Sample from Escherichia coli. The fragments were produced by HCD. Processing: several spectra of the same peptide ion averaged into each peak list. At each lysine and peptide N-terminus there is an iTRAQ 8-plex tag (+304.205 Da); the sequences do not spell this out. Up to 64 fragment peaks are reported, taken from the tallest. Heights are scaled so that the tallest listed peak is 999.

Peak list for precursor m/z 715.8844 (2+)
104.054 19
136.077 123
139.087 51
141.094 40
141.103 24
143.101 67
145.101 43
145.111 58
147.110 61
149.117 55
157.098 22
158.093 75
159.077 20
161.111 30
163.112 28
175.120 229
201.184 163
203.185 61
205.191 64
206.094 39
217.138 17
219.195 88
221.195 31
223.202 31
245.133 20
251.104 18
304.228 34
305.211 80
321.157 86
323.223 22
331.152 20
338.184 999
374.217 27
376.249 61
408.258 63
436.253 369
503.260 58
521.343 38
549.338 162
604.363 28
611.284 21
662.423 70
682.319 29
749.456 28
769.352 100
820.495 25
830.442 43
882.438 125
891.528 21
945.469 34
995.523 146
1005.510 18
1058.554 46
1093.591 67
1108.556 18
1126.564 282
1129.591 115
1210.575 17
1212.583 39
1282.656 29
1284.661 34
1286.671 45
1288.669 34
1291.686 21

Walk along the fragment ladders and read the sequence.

Converting the precursor at m/z 715.8844 (2+) to neutral mass gives 1429.754 Da.

y ions, from the C-terminus, starting at water plus a proton (19.018):
y1 175.120: +156.102 = R
y2 338.184: +163.064 = Y
y? 611.284: +273.100 = a gap consistent with S + W
y? 682.319: +71.035 = A
y? 769.352: +87.033 = S
y? 882.438: +113.086 = L/I
y? 995.523: +113.085 = L/I
From the end of the y ladder to the whole peptide (MH+): 435.24 = M with the terminal +304.21

b ladder (N-terminus first), start = proton (1.007):
b1 436.253: +435.246 = M with the terminal +304.21
b2 549.338: +113.085 = L/I
b3 662.423: +113.085 = L/I
b4 749.456: +87.033 = S
b5 820.495: +71.039 = A
b6 891.528: +71.033 = A
b8 1093.591: +202.063 = a gap consistent with A + M, or C + V, or D + S
Last b ion to MH+ minus water: 319.16 = a gap consistent with R + Y

The steps fix MLLSAA[202.063]YR, where a mass stands for residues that they leave open. Any L could be I.

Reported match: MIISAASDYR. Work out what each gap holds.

202.063 = SD (calculated 202.059)
Calculated mass 1429.754 Da; observed 1429.754 Da.

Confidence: 0.99
Marked peaks: 104.054: imm. M, 136.077: imm. Y, 158.093: y(1)-NH3, 159.077: int(SA), 175.120: y(1), 305.211: intact tag, 321.157: y(2)-NH3, 338.184: y(2), 408.258: a(1), 436.253: b(1), 521.343: a(2), 549.338: b(2), 611.284: y(5), 662.423: b(3), 682.319: y(6), 749.456: b(4), 769.352: y(7), 820.495: b(5), 882.438: y(8), 891.528: b(6), 995.523: y(9), 1093.591: b(8)